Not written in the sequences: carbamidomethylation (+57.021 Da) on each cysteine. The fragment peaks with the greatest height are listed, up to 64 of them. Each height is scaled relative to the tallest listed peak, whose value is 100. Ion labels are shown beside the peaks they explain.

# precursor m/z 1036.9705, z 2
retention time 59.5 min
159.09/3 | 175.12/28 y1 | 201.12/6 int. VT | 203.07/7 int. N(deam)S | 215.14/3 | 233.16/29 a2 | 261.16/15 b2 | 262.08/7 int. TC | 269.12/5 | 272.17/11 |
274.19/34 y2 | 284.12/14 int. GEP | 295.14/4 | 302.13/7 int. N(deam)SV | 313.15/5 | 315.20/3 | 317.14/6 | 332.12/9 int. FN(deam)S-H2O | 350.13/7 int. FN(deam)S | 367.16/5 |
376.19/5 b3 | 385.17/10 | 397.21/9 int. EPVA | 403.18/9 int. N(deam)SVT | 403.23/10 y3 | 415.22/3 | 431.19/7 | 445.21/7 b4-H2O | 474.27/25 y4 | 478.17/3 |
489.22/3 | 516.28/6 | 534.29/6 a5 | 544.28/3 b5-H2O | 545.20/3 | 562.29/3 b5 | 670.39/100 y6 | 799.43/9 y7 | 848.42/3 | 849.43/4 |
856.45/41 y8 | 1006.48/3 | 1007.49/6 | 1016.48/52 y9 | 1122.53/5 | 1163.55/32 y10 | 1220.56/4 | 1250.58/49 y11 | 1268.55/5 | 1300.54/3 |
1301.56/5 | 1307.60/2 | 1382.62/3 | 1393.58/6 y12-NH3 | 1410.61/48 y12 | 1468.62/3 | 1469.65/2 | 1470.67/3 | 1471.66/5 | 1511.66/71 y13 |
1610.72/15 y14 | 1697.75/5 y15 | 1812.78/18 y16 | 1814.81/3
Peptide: LFN(deam)SVTCSFCGEPVAEVR
ID confidence: 0.99
Modifications: deamidation on N3 | Mass error: -3.8 ppm | Share of listed intensity explained: 84% | Bonds covered: 15 of 17 | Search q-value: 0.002 | Precursor neutral mass: 2071.926 Da

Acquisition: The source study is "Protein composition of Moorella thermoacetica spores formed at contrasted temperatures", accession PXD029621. Organism of origin: Moorella thermoacetica ATCC 39073. Protease: trypsin. Acquisition: HCD on Exactive Plus.